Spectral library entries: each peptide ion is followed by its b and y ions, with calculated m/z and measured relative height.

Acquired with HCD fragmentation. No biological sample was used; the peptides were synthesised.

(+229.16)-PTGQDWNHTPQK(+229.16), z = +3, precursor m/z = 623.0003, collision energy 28
301.1972 = 5 y3(2+)
376.2757 = 10 y1
570.3116 = 5 y7(2+)
583.2830 = 30 b8(2+)
601.3871 = 100 y3
633.8069 = 65 b9(2+)
702.4348 = 15 y4
728.3776 = 15 b5
1028.4999 = 15 b7

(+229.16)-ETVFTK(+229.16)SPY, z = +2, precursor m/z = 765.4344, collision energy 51
182.0812 = 4 y1
279.1339 = 15 y2
359.2128 = 90 b1
460.2605 = 100 b2
559.3289 = 41 b3
706.3973 = 19 b4
807.4450 = 4 b5
824.4716 = 4 y5

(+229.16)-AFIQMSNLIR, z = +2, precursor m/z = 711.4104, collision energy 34
175.1190 = 100 y1
288.2030 = 13 y2
301.2073 = 73 b1
401.2871 = 16 y3
448.2757 = 52 b2
561.3598 = 32 b3
689.4184 = 65 b4
733.4025 = 14 y6
820.4589 = 23 b5
861.4611 = 47 y7
907.4909 = 20 b6
974.5452 = 33 y8
1021.5338 = 51 b7
1121.6135 = 58 y9
1134.6179 = 36 b8
1247.7019 = 31 b9

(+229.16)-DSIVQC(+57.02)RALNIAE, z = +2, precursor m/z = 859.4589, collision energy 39
148.0604 = 15 y1
219.0975 = 14 y2
345.1971 = 100 b1
432.2292 = 70 b2
544.7896 = 39 b7(2+)
545.3132 = 89 b3
580.3082 = 8 b8(2+)
636.8502 = 21 b9(2+)
644.3817 = 74 b4
693.8717 = 100 b10(2+)
750.4137 = 23 b11(2+)
772.4402 = 65 b5
785.9323 = 33 b12(2+)
786.4468 = 26 y7
932.4709 = 11 b6
946.4775 = 12 y8
1074.5360 = 15 y9
1173.6045 = 23 y10
1286.6885 = 10 y11
1373.7206 = 55 y12
1386.7361 = 6 b10